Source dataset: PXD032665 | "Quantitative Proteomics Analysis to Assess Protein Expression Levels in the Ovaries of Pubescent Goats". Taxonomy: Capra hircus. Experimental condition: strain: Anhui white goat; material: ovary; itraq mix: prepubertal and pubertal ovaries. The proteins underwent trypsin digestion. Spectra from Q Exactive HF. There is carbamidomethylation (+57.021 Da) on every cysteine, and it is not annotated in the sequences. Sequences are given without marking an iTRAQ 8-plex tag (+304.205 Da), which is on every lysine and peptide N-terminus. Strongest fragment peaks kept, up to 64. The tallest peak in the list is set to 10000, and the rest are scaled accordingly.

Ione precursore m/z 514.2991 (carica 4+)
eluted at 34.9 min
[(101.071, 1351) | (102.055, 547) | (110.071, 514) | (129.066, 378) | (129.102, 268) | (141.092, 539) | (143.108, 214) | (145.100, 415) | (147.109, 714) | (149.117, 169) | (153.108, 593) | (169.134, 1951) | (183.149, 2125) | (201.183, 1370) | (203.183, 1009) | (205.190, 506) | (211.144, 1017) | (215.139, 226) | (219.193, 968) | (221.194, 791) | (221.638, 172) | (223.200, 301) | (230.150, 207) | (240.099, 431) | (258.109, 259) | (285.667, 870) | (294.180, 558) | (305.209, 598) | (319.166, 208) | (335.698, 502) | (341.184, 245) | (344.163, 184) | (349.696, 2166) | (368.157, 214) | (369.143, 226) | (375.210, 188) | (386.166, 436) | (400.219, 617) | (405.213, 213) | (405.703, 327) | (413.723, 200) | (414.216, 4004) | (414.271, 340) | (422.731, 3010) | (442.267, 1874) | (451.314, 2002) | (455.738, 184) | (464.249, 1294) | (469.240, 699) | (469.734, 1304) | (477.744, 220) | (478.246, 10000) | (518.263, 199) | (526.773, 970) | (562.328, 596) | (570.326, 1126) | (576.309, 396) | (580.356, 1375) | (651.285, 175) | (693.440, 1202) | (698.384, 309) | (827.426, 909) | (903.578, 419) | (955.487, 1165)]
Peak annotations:
Imm-Q	101.071
Imm-E	102.055
Imm-H	110.071
int. PI-CO	183.149
int. PI	211.144
b1²⁺	221.638
int. QE-H2O	240.099
int. QE	258.109
b2²⁺	285.667
int. PVP	294.180
cleaved tag	305.209
b3-NH3²⁺	341.184
b3²⁺	349.696
int. QQE-H2O	368.157
int. QQE	386.166
b4-H2O²⁺	405.213
b4-NH3²⁺	405.703
b4²⁺	414.216
a1	414.271
b1	442.267
y1	451.314
b5-H2O²⁺	469.240
b5-NH3²⁺	469.734
b5²⁺	478.246
b6-NH3²⁺	518.263
b6²⁺	526.773
b2	570.326
b7²⁺	576.309
y2	580.356
y3	693.440
b3	698.384
b4	827.426
y5	903.578
b5	955.487
Best hit: HQQEQPVPILEK, probability 0.99
Mods: only the fixed ones; Elemental formula: C78[13C]14H152N24[15N]2O26; Error: -5.3 ppm; Cleavages seen: 10 of 11; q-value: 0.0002